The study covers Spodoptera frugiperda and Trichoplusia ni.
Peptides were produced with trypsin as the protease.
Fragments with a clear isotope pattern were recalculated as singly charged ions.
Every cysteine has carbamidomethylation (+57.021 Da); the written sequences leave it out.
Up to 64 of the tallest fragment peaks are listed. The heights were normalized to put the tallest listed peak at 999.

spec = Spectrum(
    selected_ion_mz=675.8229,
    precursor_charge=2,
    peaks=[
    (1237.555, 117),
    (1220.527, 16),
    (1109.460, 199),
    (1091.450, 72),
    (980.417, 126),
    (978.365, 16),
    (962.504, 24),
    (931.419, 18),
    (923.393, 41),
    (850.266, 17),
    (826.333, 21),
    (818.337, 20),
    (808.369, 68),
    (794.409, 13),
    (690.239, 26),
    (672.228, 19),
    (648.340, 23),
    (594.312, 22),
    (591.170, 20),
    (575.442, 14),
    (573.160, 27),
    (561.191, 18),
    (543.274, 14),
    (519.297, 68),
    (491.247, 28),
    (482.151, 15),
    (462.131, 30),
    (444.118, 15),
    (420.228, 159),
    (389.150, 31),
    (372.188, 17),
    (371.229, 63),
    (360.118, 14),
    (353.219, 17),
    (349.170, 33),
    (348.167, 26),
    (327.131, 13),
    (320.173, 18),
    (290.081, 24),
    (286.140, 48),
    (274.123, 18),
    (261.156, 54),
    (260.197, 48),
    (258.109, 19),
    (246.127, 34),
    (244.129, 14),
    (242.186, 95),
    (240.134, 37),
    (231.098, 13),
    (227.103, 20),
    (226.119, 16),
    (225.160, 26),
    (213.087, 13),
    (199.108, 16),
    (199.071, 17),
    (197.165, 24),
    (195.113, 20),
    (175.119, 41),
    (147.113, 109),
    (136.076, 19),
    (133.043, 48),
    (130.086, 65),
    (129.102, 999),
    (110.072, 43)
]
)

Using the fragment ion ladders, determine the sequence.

The precursor ion (m/z 675.8229, charge 2+) has a neutral mass of 1349.631 Da.

The y ladder begins at 19.018 (water plus a proton) and is read from the C-terminus:
y1 147.113: +128.095 = K
y2 260.197: +113.084 = L/I
y3 420.228: +160.031 = C(+57.02)
y4 519.297: +99.069 = V
y5 648.340: +129.043 = E
y6 808.369: +160.029 = C(+57.02)
y7 923.393: +115.024 = D
y8 980.417: +57.024 = G
y9 1109.460: +129.043 = E
y10 1237.555: +128.095 = K
Beyond the last y ion, up to the whole peptide (MH+): 113.08 = L/I

b ions read from the N-terminal end; the starting point is a proton (1.007):
b2 242.186: +241.179 = perhaps K + L/I (order unknown)
b3 371.229: +129.043 = E
b5 543.274: +172.045 = perhaps D + G (order unknown)
b(n) 931.419: +388.145 = an open gap
b(n) 1091.450: +160.031 = C(+57.02)
Last b ion to whole peptide (MH+, less water): 241.18 = perhaps K + L/I (order unknown)

LKEGDCEVCIK, calculated mass 1349.632 Da, is the peptide that was matched. The masses do not tell L from I, so that choice is not read from the ladders.

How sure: confident, 99%
Annotation:
| m/z | ion |
|---|---|
| 147.113 | y1 |
| 260.197 | y2 |
| 420.228 | y3 |
| 519.297 | y4 |
| 648.340 | y5 |
| 808.369 | y6 |
| 923.393 | y7 |
| 980.417 | y8 |
| 1109.460 | y9 |
| 1237.555 | y10 |
| 242.186 | b2 |
| 371.229 | b3 |
| 543.274 | b5 |
| 931.419 | b8 |
| 1091.450 | b9 |
| 129.102 | y1-H2O |
| 130.086 | y1-NH3 |
| 1220.527 | y10-NH3 |
| 225.160 | b2-NH3 |
| 353.219 | b3-H2O |
| 389.150 | internal-CEV |
| 462.131 | internal-EGDC |
| 133.043 | imm(C(cam)) |